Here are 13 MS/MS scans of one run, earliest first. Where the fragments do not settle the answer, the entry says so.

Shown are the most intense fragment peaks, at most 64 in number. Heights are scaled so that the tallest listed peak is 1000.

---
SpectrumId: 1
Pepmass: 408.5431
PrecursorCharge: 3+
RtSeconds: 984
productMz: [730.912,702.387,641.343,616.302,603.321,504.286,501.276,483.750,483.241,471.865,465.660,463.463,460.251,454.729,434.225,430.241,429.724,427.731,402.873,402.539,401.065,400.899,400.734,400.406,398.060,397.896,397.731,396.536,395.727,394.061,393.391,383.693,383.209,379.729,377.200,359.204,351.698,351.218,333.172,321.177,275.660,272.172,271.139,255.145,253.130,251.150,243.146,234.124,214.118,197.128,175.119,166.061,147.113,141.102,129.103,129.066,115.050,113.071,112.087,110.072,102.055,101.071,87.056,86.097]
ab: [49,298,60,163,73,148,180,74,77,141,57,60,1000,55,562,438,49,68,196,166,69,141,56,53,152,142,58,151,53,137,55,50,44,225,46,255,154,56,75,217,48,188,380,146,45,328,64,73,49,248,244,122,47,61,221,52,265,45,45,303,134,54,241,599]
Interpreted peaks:
mz,ion
101.071,a1
102.055,immonium E
110.072,immonium H
112.087,immonium R-NH3
175.119,y1
321.177,y4(2+)
402.539,p-H2O(3+)
402.873,p-NH3(3+)
434.225,y6(2+)
483.750,y7(2+)
504.286,y3
641.343,y4
Top hit: QEVPEHSK[GG]R
Certainty: 45%

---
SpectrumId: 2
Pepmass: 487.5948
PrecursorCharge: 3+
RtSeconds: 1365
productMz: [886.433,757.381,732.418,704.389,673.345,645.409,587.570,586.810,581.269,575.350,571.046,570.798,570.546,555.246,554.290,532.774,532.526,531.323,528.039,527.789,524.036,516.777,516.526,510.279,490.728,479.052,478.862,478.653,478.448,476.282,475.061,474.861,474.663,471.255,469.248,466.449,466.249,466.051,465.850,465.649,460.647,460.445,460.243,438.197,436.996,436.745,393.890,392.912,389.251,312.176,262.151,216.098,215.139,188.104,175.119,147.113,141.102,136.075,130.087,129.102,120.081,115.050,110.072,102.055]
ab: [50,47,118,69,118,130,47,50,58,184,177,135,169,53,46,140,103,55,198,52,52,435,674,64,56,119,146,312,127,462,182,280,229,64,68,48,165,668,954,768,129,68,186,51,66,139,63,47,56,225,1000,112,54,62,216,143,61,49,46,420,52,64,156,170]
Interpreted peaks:
mz,ion
102.055,immonium E
175.119,y1
389.251,y3
476.282,y4
575.350,y5
704.389,y6
757.381,b5
886.433,b6
Top hit: KK[GG]QEEEVSTLR
Certainty: 75%
Alternative assignments: K[GG]KQEEEVSTLR - 10%

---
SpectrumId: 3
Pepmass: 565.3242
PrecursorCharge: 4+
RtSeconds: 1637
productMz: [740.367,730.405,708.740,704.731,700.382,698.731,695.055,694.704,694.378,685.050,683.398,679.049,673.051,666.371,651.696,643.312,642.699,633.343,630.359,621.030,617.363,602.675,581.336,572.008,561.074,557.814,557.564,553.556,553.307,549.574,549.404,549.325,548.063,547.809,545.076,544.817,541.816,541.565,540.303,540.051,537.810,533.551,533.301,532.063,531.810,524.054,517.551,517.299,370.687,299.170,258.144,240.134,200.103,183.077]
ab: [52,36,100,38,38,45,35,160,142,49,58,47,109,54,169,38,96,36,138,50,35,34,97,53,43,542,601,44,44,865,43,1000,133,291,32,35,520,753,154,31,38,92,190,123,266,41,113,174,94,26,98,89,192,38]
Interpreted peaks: no ion series assigned
Top hit: no confident match

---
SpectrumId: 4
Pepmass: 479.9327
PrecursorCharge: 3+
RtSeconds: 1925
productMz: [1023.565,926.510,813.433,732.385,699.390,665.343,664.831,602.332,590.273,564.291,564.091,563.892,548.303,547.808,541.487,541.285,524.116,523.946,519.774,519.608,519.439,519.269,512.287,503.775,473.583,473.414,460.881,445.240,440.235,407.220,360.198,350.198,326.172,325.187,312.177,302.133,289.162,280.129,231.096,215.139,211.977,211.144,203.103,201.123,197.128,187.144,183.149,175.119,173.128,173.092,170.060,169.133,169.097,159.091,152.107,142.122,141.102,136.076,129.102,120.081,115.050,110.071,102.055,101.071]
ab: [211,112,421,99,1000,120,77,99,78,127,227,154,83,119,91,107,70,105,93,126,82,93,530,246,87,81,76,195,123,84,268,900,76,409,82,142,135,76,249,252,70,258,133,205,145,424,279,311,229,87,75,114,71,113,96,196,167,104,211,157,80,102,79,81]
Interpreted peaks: no ion series assigned
Top hit: no reliable match

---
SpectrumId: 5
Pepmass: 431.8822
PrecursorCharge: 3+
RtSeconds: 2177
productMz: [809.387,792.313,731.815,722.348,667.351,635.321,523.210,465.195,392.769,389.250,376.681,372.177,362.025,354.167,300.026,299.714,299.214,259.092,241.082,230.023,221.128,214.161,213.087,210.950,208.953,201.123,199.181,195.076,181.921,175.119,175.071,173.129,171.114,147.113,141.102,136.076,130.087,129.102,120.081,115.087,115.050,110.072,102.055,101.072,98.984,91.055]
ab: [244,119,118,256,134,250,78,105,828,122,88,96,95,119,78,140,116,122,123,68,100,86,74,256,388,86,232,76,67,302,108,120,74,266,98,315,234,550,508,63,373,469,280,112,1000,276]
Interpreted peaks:
mz,ion
102.055,a1
129.102,y1-H2O
130.087,y1-NH3
147.113,y1
241.082,b2-H2O
259.092,b2
354.167,b3-H2O
372.177,b3
389.250,y2
635.321,y4
722.348,y5
809.387,y6
Top hit: EELLSSDMK[GG]K
Certainty: 98%
Bonds covered: 7 of 9

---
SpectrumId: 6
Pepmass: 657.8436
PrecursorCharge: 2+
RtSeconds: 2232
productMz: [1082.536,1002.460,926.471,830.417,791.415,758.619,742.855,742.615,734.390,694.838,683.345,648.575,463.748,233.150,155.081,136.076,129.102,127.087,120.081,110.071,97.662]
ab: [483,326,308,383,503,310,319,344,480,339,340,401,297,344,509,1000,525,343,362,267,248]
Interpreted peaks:
mz,ion
136.076,immonium Y
233.150,y2
734.390,b5
791.415,b6
1082.536,b8
Top hit: RK[GG]TYAGYQTL
Certainty: 70%

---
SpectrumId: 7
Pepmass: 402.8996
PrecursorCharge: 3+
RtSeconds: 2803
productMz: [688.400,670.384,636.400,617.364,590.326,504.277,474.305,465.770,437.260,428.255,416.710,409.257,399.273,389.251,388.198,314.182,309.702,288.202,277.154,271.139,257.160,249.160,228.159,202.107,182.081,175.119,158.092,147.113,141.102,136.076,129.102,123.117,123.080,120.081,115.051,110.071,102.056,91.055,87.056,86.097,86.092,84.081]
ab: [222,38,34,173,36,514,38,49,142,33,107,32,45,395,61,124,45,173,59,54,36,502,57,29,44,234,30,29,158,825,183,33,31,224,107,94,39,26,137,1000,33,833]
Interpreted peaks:
mz,ion
86.097,immonium L/I
136.076,immonium Y
158.092,y1-NH3
175.119,y1
249.160,a2
277.154,b2
288.202,y2
314.182,internal K[GG]A
389.251,y3
465.770,y7(2+)
504.277,y4
590.326,b4
617.364,y5
670.384,y6-H2O
688.400,y6
Top hit: YIK[GG]ALDTLR
Certainty: 98%
Bonds covered: 7 of 8

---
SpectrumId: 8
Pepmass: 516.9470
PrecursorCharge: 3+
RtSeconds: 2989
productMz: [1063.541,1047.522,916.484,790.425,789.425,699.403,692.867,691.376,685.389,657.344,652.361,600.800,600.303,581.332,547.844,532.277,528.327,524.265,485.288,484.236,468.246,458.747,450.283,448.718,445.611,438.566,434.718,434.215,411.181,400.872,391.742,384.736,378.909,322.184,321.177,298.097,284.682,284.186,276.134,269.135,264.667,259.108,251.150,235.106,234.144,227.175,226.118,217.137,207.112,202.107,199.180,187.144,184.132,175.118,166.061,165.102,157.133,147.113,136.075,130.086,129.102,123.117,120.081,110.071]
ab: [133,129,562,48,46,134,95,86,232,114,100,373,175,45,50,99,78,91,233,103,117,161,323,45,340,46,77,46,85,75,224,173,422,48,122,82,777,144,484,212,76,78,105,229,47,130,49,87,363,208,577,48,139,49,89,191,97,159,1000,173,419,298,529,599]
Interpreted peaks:
mz,ion
120.081,immonium F
129.102,y1-H2O
130.086,y1-NH3
147.113,y1
199.180,a2
227.175,b2
458.747,y7(2+)
524.265,y8(2+)
691.376,y5
916.484,y7
1047.522,y8
Top hit: LIFQMPQNK[GG]STK
Certainty: 55%
Likely also present: YAIHC[Carbamidomethyl]IHAIFSSK (3+, m/z 516.27): y2 234.144, b2 235.106, y3 321.177, y4 468.246, y5 581.332, y6 652.361, y7 789.425

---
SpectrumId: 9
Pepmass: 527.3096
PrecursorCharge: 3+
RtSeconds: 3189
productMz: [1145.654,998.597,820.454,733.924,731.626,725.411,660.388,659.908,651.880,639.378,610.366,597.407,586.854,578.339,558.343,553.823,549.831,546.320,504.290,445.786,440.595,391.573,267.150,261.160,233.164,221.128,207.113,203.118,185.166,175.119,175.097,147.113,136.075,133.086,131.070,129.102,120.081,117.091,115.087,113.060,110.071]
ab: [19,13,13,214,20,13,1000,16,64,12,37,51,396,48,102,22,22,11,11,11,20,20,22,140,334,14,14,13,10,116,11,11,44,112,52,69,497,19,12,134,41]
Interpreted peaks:
mz,ion
110.071,immonium H
120.081,immonium F
175.119,y1
233.164,a2
261.160,b2
391.573,y10(3+)
440.595,y11(3+)
445.786,y7(2+)
549.831,y9-NH3(2+)
558.343,y9(2+)
578.339,y10-NH3(2+)
586.854,y10(2+)
597.407,y5
651.880,y11-NH3(2+)
660.388,y11(2+)
725.411,y12-NH3(2+)
733.924,y12(2+)
Top hit: LFFGPQHRPVILR
Certainty: 95%
Bonds covered: 7 of 12

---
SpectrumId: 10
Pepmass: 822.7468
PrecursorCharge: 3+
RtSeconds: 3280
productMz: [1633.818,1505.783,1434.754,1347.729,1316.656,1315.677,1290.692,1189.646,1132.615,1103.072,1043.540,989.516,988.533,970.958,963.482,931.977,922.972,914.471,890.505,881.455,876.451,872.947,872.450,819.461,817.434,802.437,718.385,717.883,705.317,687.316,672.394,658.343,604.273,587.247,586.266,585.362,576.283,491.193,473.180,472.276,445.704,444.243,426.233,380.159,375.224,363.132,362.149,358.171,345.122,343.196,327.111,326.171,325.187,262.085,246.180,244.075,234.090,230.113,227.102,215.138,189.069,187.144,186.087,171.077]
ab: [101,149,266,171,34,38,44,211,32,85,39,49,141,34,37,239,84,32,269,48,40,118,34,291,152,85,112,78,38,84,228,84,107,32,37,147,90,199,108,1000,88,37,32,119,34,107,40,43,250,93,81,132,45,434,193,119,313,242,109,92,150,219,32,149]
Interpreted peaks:
mz,ion
186.087,internal QG
187.144,internal LT-CO
215.138,internal LT
227.102,internal PE
230.113,internal TQ
234.090,a2
244.075,b2-H2O
246.180,y2
262.085,b2
325.187,internal TQL-H2O
326.171,internal PEV
343.196,internal TQL
345.122,b3-H2O
358.171,internal TQGA
363.132,b3
375.224,y3
444.243,internal TTQL
472.276,y4
473.180,b4-H2O
491.193,b4
576.283,a5
585.362,y5
586.266,b5-H2O
587.247,b5-NH3
604.273,b5
672.394,y6
687.316,b6-H2O
705.317,b6
717.883,y13(2+)
718.385,y13(2+) isotope
802.437,y7-NH3
817.434,y16(2+)
819.461,y7
872.450,y17-H2O(2+)
872.947,y17-NH3(2+)
881.455,y17(2+)
890.505,y8
922.972,y18-H2O(2+)
931.977,y18(2+)
988.533,y19(2+)
1043.540,y20-H2O(2+)
1103.072,y21(2+)
1132.615,y9
1189.646,y10
1290.692,y11
1347.729,y12
1434.754,y13
1505.783,y14
Top hit: C[Carbamidomethyl]TTQLTQGAASGTGK[GG]AFSLPEVK
Certainty: 99%
Bonds covered: 19 of 22

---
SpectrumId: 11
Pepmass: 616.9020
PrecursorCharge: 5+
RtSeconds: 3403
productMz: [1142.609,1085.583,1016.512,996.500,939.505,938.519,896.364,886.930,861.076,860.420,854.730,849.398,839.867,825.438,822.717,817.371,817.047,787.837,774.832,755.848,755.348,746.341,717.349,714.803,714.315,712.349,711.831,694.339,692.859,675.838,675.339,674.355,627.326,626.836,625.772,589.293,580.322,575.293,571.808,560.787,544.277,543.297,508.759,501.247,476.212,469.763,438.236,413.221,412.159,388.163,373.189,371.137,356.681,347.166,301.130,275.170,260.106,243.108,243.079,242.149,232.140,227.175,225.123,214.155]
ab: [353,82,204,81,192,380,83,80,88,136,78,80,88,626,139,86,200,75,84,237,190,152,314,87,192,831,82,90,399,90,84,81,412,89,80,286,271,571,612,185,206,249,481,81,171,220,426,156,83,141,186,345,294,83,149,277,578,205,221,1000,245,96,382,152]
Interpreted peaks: no ion series assigned
Top hit: none found

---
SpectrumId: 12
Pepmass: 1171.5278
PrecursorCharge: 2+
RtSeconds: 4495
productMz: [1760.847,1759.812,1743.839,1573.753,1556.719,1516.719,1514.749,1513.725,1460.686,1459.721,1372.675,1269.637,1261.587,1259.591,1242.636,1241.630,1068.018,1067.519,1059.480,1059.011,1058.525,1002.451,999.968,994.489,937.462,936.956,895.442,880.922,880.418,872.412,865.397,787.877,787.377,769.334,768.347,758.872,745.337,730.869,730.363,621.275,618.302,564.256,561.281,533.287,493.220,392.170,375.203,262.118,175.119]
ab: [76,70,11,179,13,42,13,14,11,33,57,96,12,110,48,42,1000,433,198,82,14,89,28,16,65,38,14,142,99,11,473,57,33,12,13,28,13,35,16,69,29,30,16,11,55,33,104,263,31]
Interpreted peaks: no ion series assigned
Top hit: unknown

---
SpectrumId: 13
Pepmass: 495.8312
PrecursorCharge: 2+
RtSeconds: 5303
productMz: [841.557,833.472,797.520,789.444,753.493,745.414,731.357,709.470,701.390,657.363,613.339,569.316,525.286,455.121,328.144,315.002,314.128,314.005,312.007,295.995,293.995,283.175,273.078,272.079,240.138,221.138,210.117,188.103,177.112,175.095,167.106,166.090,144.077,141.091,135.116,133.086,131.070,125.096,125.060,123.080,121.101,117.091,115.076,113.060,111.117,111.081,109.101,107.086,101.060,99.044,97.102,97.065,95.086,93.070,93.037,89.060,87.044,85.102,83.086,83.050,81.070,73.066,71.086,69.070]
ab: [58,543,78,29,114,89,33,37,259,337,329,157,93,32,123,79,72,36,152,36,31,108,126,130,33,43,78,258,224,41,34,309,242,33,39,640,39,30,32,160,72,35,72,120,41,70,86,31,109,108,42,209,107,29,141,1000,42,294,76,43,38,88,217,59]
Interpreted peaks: no ion series assigned
Top hit: no peptide assigned

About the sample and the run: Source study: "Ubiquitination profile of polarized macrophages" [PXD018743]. Species: Mus musculus. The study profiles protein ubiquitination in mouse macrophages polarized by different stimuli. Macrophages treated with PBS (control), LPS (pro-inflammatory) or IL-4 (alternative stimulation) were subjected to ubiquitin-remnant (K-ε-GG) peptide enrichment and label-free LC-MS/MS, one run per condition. Urea lysis, DTT reduction, iodoacetamide alkylation, trypsin digestion, C18 desalting, K-ε-GG antibody enrichment (PTMScan); nanoLC on 30 cm C18 column, Q Exactive Plus data-dependent top 10, positive mode. Recorded for this sample: material: macrophages; treatment: interleukin-4; extract: K-ε-GG ubiquitin remnant peptide enrichment. For digestion, trypsin was used. Spectra were acquired by HCD fragmentation.